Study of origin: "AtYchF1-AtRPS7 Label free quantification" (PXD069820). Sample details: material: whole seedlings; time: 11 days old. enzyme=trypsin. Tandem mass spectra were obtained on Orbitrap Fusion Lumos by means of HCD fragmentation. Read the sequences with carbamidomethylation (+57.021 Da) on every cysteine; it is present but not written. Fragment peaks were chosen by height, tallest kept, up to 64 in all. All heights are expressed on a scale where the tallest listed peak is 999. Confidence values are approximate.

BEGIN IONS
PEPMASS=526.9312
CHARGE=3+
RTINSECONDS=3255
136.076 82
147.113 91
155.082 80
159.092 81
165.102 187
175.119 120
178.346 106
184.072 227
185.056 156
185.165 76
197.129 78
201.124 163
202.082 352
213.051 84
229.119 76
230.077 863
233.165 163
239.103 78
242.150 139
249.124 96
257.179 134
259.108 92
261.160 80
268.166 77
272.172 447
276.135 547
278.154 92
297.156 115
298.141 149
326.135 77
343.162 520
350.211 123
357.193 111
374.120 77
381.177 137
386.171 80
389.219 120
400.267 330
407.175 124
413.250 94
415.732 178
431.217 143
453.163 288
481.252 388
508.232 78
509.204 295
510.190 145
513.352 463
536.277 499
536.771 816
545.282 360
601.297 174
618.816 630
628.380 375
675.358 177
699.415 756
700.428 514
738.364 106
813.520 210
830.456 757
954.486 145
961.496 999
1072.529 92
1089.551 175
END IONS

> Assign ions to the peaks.
- 175.119: y1 +R
- 272.172: y2 +P
- 400.267: y3 +K
- 513.352: y4 +I
- 257.179: y4^2
- 628.380: y5 +D
- 699.415: y6 +A
- 350.211: y6^2
- 830.456: y7 +M
- 415.732: y7^2
- 961.496: y8 +M
- 481.252: y8^2
- 1089.551: y9 +Q
- 545.282: y9^2
- 618.816: y10^2 +F
- 675.358: y11^2 +L
- 230.077: b2 +ND
- 343.162: b3 +L
- 1072.529: y9-17
- 536.277: y9-18^2
- 536.771: y9-17^2
- 213.051: b2-17
- 326.135: b3-17
- 202.082: a2
- 201.124: internal-DL-28
- 229.119: internal-DL
- 233.165: internal-LF-28
- 261.160: internal-LF
- 276.135: internal-FQ
- 389.219: internal-LFQ
- 407.175: internal-FQM

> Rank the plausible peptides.
  NDLFQMMADIKPR - very high